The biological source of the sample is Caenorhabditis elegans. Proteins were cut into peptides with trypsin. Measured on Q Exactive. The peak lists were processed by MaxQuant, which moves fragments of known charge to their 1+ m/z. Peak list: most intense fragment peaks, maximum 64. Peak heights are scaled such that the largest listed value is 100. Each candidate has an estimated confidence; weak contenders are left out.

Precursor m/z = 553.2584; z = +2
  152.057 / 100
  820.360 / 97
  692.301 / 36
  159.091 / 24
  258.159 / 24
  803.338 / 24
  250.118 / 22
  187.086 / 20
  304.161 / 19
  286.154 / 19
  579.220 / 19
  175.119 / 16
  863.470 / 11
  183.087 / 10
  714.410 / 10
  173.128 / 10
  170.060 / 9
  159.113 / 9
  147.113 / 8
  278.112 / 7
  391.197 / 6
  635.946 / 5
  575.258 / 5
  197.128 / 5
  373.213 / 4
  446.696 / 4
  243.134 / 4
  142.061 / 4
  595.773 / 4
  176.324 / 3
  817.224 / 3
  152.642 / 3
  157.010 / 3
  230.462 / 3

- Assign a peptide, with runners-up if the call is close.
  {"VWQIC[+57.0215]DER": "99%"}

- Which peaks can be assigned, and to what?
  y6+ (820.36), y5+ (692.30), immonium W (159.09), a2+ (258.16), y6-NH3+ (803.34), y2+ (304.16), b2+ (286.15), y4+ (579.22), y1+ (175.12)

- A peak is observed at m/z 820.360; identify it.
  The ion y6+ gives the peak at m/z 820.360; it corresponds to the last 6 residues (QICDER), charge 1+.

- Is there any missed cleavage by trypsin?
  Zero missed sites.

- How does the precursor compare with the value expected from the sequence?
  Referenced to the computed m/z of 553.2584, the error is 0.0 ppm.

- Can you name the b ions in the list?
  b2.